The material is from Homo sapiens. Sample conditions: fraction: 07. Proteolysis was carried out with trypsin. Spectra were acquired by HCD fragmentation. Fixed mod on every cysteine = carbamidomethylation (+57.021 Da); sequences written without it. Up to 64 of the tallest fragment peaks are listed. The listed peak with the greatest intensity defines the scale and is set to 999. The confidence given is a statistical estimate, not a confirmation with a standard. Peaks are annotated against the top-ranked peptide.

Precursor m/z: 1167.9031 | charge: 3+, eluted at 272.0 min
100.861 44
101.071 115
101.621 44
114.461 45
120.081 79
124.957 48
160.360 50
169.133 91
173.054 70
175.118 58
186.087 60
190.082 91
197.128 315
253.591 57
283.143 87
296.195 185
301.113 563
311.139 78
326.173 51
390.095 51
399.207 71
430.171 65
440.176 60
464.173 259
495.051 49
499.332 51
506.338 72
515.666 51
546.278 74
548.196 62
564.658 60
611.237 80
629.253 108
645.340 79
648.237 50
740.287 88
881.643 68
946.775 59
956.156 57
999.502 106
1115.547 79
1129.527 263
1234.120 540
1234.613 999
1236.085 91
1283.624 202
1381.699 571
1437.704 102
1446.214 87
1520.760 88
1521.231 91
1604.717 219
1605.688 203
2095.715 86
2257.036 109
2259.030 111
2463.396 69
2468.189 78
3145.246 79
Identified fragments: 175.118 -> y1, 399.207 -> y3, 546.278 -> y4, 645.340 -> y5, 1115.547 -> y9, 1604.717 -> y14, 2257.036 -> y20, 1234.120 -> y22++, 1283.624 -> y23++, 1381.699 -> y25++, 1446.214 -> y26++, 173.054 -> b2, 301.113 -> b3, 464.173 -> b4, 611.237 -> b5, 740.287 -> b6, 1437.704 -> y26-NH3++, 169.133 -> PV-CO internal, 186.087 -> GQ internal, 197.128 -> PV internal, 283.143 -> YF-CO internal, 296.195 -> PVV internal, 311.139 -> YF internal, 440.176 -> YFE internal, 101.071 -> Q immonium, 120.081 -> F immonium, 1234.613 -> y22++ isotope
Hits: {"DGQYFEPVVPLPDLVEVSSGEENEQVVFSHR": "90%"}
Modified residues: none
Calculated monoisotopic mass: 3500.6736 Da
Precursor mass error: +4.0 ppm
Cleavages seen: 14 of 30
Order not fixed by the main ion series: D1-G2, P7-V8, P10-L11, P12-V17, S18-E22, N23-V26, S29-H30